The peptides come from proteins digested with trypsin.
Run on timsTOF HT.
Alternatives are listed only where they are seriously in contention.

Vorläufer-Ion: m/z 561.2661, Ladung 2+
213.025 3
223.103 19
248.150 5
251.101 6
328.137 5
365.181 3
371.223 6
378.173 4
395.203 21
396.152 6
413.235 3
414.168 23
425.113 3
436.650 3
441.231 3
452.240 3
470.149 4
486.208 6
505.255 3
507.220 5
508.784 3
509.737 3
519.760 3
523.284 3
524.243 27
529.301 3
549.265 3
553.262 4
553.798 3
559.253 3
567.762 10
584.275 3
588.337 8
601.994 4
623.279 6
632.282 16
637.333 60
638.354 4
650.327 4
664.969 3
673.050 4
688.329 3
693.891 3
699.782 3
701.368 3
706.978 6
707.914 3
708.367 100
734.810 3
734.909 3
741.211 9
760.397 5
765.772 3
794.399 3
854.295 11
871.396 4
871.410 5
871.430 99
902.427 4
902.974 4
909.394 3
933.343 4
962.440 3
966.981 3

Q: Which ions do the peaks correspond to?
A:
223.103  a2
251.101  b2
378.173  y3-17
395.203  y3
396.152  b3-18
414.168  b3
507.220  y4-17
524.243  y4
637.333  y5
708.367  y6
871.430  y7

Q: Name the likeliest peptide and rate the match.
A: SYYAIEGYR, probability 99%

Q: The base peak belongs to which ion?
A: The ion y6 gives the peak at m/z 708.367; it corresponds to the last 6 residues (AIEGYR), charge 1+.